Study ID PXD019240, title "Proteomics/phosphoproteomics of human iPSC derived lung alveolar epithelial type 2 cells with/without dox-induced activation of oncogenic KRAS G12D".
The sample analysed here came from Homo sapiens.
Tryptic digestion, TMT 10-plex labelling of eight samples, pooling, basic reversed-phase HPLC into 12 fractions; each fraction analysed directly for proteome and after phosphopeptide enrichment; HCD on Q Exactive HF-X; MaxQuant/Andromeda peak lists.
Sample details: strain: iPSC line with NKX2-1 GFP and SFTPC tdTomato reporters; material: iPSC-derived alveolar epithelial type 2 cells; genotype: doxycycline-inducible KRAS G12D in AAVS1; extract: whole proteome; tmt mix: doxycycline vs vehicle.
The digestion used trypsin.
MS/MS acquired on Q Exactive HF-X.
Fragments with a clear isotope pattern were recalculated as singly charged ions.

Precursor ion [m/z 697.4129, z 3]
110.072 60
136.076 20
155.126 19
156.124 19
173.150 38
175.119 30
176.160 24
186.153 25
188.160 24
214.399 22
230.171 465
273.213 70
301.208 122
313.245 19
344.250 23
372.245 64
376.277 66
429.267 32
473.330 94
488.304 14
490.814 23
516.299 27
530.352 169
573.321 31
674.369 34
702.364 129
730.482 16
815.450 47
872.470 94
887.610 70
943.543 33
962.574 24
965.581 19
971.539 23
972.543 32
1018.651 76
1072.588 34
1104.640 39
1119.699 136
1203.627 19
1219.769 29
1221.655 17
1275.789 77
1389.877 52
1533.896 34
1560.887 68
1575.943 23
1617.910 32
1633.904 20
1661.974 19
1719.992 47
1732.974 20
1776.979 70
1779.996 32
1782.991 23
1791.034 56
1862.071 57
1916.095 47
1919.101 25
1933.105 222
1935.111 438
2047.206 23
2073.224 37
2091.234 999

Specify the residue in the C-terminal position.
The residue is lysine (K).

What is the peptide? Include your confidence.
(tmt)-AAGSGELGVTMK(tmt)GPK(tmt)
ID confidence: 99%
Also possible: -

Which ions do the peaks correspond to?
- y1, 376.28
- y2, 473.33
- y3, 530.35
- y4, 887.61
- y5, 1018.65
- y6, 1119.70
- y8, 1275.79
- y12, 1661.97
- b1, 301.21
- b2, 372.25
- b3, 429.27
- b4, 516.30
- b5, 573.32
- b6, 702.36
- b7, 815.45
- b8, 872.47
- b9, 971.54
- b10, 1072.59
- b11, 1203.63
- b12, 1560.89
- b13, 1617.91
- a1, 273.21
- a2, 344.25
- a4, 488.30
- a6, 674.37
- a9, 943.54
- whole tag, 230.17

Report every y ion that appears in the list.
y1, y2, y3, y4, y5, y6, y8 and y12.

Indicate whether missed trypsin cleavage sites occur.
1 left uncut: after K12.

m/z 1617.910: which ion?
Assignment for m/z 1617.910: b13, i.e. the first 13 residues (AAGSGELGVTMKG), charge 1+.

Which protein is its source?
Filamin-B (FLNB, O75369), residues 481 to 495.